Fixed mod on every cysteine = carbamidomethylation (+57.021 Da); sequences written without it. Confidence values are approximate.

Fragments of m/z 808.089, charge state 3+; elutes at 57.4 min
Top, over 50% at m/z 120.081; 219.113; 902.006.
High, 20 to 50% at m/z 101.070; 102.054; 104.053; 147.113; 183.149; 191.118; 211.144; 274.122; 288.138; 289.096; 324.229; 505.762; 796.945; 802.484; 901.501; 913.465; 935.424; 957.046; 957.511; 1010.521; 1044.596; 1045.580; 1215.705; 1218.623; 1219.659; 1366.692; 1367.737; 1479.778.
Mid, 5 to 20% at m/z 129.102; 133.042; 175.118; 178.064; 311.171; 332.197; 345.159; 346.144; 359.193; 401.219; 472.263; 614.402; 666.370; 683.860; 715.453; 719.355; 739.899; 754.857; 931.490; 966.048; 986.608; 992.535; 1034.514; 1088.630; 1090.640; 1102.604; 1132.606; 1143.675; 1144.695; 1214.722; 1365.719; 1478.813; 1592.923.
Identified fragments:
101.070 → Q immonium
120.081 → F immonium
133.042 → C(cam) immonium
175.118 → y(1)
191.118 → a(2)
219.113 → b(2)
324.229 → internal PLL
332.197 → b(3)
345.159 → internal ALC
666.370 → y(6)
739.899 → y(13)^2
901.501 → y(16)^2
913.465 → y(8)-H2O
931.490 → y(8)
957.511 → y(17)-NH3^2
1218.623 → y(11)
Proposed peptide: FALCQ[Deamidated]PLLLFSSLQHGYSLAR - 70% / FALCQPLLLFSSLQHGYSLAR selected as M+1 - 20%
Source protein: TBC1 domain family member 24 (TBC1D24, Q9ULP9)
Position in protein: 361-381
Neutral mass: 2421.245 Da

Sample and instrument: Taxon: Homo sapiens. The proteins had been digested by trypsin. Tandem mass spectra were obtained by HCD.